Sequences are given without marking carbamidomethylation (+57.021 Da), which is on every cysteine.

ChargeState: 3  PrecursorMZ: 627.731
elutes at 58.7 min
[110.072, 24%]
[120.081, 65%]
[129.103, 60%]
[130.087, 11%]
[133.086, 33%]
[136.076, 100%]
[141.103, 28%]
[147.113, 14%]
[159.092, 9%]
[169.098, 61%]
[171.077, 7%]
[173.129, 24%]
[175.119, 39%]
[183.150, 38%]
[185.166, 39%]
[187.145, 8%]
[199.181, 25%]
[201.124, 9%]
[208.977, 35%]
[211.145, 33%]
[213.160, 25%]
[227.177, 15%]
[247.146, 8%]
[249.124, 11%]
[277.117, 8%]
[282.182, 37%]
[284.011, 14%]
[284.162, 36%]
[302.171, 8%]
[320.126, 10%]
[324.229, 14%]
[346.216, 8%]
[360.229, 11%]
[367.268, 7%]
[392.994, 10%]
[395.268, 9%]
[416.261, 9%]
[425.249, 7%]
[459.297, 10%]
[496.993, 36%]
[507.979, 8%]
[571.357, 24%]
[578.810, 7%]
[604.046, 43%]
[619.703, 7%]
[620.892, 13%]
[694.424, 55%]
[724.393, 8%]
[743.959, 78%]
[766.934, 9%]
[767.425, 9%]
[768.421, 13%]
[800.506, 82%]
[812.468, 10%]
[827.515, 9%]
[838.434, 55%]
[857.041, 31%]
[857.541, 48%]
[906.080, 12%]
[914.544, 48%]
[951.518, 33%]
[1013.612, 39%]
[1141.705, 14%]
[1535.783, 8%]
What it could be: {"APIIVFVKVSSPKVLQR": "secure, 99%"}
PTMs: none
Monoisotopic mass: 1880.1611 Da
Protein: Voltage-dependent L-type calcium channel subunit beta-3 (CACNB3, P54284)
Location: 286-302
Measured neutral mass: 1880.171 Da
Stretches of unproven order: V7-K8, P12-V14, L15-Q16
Ions assigned: {"y14++": 800.51, "y13++": 743.96, "immonium F": 120.08, "b2": 169.10, "y12++": 694.42, "y15++ isotope": 857.54, "y8": 914.54, "y16+++": 604.05, "y9": 1013.61, "y1": 175.12, "b3": 282.18, "y15++": 857.04, "a2": 141.10, "b11++": 571.36, "b11": 1141.71, "int. PII": 324.23, "y11++": 620.89, "int. IVF": 360.23, "int. IVFV": 459.30, "y7": 827.52, "b4": 395.27, "y3": 416.26, "int. VFV": 346.22}

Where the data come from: Material from Homo sapiens was analysed. MS2 fragmentation method: HCD.